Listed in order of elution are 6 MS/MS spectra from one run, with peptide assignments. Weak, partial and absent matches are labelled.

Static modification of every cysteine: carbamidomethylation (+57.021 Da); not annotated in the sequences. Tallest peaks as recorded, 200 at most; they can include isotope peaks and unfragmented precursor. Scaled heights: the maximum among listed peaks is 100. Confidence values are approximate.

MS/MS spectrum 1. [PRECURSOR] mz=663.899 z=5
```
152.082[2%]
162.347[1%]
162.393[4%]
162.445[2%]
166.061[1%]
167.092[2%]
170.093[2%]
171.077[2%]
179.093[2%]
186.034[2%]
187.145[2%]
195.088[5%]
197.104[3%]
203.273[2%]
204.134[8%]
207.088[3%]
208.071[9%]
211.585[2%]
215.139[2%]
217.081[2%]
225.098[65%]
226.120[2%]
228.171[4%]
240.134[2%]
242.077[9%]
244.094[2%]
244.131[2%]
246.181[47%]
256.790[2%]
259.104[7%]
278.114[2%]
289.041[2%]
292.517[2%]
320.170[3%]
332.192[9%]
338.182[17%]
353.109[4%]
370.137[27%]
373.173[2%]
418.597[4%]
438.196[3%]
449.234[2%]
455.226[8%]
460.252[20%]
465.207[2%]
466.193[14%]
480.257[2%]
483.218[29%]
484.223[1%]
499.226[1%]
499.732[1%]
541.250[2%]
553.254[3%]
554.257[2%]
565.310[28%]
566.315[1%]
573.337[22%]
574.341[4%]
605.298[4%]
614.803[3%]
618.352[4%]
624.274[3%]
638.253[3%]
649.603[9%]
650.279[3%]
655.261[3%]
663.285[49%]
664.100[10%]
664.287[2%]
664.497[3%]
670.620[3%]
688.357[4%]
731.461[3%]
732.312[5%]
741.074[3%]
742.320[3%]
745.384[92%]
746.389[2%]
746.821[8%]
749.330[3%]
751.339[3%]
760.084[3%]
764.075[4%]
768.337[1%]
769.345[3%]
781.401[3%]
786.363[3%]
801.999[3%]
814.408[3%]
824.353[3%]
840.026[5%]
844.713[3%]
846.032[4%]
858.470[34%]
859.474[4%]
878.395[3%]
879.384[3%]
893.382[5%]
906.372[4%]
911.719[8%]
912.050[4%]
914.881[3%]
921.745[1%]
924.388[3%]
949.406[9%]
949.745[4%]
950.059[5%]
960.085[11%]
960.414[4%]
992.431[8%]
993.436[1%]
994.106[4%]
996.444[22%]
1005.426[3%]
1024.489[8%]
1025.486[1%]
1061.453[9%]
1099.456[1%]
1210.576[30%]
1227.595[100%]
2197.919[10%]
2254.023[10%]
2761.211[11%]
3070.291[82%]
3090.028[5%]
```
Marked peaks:
246.18: y2 +VK
781.40: y6
1024.49: y8 +EN
225.10: b2 +SH
338.18: b3 +I
1061.45: b10
3070.29: b27
228.17: y2-18
207.09: b2-18
320.17: b3-18
197.10: a2
373.17: int EKD
1025.49: y8 iso1
First choice: SHITDSSGFEHSSSEGRDEFVENYEKDVK (probable)
Intensity explained: 23%
Stretches of unproven order: S1-H2, T4-E10, H11-V21, E22-N23, Y24-D27, V28-K29

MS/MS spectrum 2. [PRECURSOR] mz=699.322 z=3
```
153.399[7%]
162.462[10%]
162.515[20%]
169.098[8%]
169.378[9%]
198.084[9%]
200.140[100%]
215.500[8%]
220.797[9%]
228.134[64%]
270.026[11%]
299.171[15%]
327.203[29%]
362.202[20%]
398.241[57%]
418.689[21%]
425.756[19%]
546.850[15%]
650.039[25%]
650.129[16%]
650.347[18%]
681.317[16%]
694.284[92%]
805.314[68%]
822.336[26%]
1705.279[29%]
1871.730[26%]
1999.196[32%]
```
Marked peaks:
362.20: y3 +NTK
694.28: y6 +CGD
822.34: y7 +Q
228.13: b2 +NI
327.20: b3 +V
398.24: b4 +A
805.31: y7-17
200.14: a2
299.17: int GLQ
First choice: NIVAVGAGFCDGLQCGDNTK (probable)
Intensity explained: 60%
Stretches of unproven order: N1-I2, V5-L13, C15-D17, N18-K20

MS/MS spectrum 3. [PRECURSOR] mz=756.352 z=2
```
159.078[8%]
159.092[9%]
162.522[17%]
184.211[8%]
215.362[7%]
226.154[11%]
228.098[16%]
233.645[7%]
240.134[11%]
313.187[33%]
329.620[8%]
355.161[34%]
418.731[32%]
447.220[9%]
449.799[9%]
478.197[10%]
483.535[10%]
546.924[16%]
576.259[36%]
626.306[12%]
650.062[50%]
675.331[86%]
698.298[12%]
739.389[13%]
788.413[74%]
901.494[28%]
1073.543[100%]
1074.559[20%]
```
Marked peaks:
447.22: y4
576.26: y5 +E
675.33: y6 +V
788.41: y7 +L
901.49: y8 +L
1073.54: y10 +GD
159.08: b2 +SA
228.10: b3-98
626.31: b7-98
739.39: b8-98
First choice: SAS(ph)LGDLLVENADK (likely) / S(ph)ASLGDLLVENADK (unlikely)

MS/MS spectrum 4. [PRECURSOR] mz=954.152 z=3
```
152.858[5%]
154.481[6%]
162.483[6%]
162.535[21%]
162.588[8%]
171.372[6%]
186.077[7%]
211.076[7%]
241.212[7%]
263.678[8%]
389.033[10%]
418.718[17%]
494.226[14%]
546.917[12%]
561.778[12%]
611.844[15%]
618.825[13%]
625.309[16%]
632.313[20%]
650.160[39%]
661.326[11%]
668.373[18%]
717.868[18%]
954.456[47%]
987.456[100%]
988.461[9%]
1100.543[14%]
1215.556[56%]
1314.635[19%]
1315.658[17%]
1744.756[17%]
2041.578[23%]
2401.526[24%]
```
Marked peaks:
987.46: y8
494.23: y8^2
1100.54: y9 +L
1215.56: y10 +D
1314.64: y11 +V
632.31: b10^2
668.37: b12-98^2
988.46: y8 iso1
First choice: IPLIRS(ph)QNNFVAIVDLPEGEHQYK (probable)
Intensity explained: 40%
Stretches of unproven order: I1-F10, V11-I13, P17-K24

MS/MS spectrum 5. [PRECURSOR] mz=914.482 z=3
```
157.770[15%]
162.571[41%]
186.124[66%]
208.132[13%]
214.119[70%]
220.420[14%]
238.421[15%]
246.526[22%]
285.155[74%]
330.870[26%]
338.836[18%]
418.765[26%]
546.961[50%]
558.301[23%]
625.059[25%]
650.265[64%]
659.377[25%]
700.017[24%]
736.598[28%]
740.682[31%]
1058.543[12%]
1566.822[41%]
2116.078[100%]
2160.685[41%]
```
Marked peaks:
1566.82: y14
2116.08: y19
1058.54: y19^2
214.12: b2 +NV
285.16: b3 +A
186.12: a2
First choice: NVAIVEPSEVHYYQPIWTLVGAGAK (possible)

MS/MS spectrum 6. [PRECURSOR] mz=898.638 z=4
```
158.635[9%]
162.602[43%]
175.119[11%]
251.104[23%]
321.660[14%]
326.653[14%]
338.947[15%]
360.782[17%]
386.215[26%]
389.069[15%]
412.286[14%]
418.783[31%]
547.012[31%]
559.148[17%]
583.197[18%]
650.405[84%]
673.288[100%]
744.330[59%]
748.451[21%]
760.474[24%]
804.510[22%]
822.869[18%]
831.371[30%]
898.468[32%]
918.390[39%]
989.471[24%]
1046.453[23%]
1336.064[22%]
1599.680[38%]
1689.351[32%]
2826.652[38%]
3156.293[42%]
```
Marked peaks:
175.12: y1 +R
386.22: y4 +GGP
673.29: y7 +GDD
744.33: y8 +A
831.37: y9 +S
918.39: y10 +S
1046.45: y11 +Q
251.10: a2
First choice: DYFGDFIEHYAQLGPSS(ph)PEQIAQSSAGDDGGPR (possible) / DYFGDFIEHYAQLGPS(ph)SPEQIAQSSAGDDGGPR (unlikely) / DY(ph)FGDFIEHYAQLGPSSPEQIAQSSAGDDGGPR (unlikely) / DYFGDFIEHY(ph)AQLGPSSPEQIAQSSAGDDGGPR (unlikely)

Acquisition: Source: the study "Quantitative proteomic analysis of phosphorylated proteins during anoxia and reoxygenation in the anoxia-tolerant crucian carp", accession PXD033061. The biological source of the sample is Carassius carassius. Sample details: material: brain; extract: phosphopeptides (TiO2 enrichment). The enzyme used for digestion was trypsin. Source instrument: Q Exactive.